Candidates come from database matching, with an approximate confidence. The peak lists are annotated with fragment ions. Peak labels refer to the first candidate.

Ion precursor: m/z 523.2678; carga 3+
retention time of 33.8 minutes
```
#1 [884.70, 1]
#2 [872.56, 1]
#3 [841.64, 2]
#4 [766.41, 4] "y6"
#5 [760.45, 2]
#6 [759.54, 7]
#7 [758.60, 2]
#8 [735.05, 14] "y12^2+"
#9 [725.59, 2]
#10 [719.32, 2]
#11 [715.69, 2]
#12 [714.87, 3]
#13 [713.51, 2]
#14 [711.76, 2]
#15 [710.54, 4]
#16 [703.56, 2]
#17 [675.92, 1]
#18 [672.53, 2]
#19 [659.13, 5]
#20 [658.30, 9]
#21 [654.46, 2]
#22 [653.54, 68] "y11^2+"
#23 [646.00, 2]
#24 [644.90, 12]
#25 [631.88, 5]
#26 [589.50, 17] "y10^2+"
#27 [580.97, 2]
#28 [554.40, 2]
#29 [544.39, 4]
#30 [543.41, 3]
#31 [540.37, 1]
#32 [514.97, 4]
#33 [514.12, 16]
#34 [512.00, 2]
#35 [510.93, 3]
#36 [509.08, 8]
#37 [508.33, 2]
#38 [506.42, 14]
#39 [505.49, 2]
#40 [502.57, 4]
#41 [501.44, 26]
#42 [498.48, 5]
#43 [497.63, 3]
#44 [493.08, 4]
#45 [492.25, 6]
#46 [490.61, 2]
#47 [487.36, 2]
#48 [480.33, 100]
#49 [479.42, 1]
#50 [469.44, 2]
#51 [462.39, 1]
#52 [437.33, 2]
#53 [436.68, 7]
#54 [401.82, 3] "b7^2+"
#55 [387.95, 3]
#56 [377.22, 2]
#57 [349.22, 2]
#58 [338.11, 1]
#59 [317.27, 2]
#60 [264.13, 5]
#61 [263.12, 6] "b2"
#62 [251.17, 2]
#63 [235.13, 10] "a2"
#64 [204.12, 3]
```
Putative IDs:
* VYQGRVVSDKMDK(+43.01) (prob. 50%)
* VYQGRVVSDK(+43.01)MDK (prob. 30%)
* none of these (prob. 20%)
Localization is not certain.
Measured neutral mass: 1566.782 Da

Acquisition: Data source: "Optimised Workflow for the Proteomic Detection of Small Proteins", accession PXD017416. Species: Bacillus subtilis subsp. subtilis str. 168. Sample conditions: strain: 168 trp+; material: cells; extract: Lys-C digest; method: LTQ Orbitrap Elite, CID. Frag. method: CID. MS2 resolution: low (0.5 m/z tolerance).